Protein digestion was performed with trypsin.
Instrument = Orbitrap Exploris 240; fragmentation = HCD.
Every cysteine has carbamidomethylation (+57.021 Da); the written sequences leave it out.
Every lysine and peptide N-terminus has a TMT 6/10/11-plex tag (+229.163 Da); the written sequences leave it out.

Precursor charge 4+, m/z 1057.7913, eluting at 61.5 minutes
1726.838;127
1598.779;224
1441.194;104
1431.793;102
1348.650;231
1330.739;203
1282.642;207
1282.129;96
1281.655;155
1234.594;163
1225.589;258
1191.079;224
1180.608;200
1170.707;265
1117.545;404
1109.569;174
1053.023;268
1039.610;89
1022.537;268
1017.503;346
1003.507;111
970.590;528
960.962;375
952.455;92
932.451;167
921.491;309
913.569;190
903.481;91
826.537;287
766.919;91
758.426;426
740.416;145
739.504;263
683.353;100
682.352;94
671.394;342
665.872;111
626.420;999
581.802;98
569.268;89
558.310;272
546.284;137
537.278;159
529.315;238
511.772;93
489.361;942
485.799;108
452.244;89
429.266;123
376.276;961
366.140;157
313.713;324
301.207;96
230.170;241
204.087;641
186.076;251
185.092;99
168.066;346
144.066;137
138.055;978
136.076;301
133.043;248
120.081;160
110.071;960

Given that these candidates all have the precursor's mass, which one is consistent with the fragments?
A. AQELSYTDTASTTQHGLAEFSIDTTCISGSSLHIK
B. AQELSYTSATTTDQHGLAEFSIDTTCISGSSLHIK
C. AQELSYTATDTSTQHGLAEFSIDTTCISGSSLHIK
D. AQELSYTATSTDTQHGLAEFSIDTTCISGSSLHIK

AQELSYTSATTTDQHGLAEFSIDTTCISGSSLHIK, listed as B.

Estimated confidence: 0.99
Fragment assignments:
| m/z | ion |
|---|---|
| 376.276 | y1 |
| 489.361 | y2 |
| 626.420 | y3 |
| 313.713 | y3 2+ |
| 739.504 | y4 |
| 826.537 | y5 |
| 913.569 | y6 |
| 970.590 | y7 |
| 485.799 | y7 2+ |
| 529.315 | y8 2+ |
| 1170.707 | y9 |
| 1330.739 | y10 |
| 665.872 | y10 2+ |
| 1431.793 | y11 |
| 766.919 | y12 2+ |
| 301.207 | b1 |
| 429.266 | b2 |
| 558.310 | b3 |
| 671.394 | b4 |
| 758.426 | b5 |
| 921.491 | b6 |
| 1022.537 | b7 |
| 1109.569 | b8 |
| 1180.608 | b9 |
| 1281.655 | b10 |
| 1598.779 | b13 |
| 1726.838 | b14 |
| 932.451 | b15 2+ |
| 960.962 | b16 2+ |
| 1017.503 | b17 2+ |
| 1053.023 | b18 2+ |
| 1117.545 | b19 2+ |
| 1191.079 | b20 2+ |
| 1234.594 | b21 2+ |
| 1348.650 | b23 2+ |
| 1039.610 | y8-H2O |
| 740.416 | b5-H2O |
| 903.481 | b6-H2O |
| 952.455 | b16-NH3 2+ |
| 1225.589 | b21-H2O 2+ |
| 1282.129 | b22-H2O 2+ |
| 1441.194 | b25-NH3 2+ |
| 110.071 | H immonium |
| 120.081 | F immonium |
| 133.043 | C(cam) immonium |
| 136.076 | Y immonium |
| 230.170 | whole tag |
| 1282.642 | b22-H2O 2+ M+1 |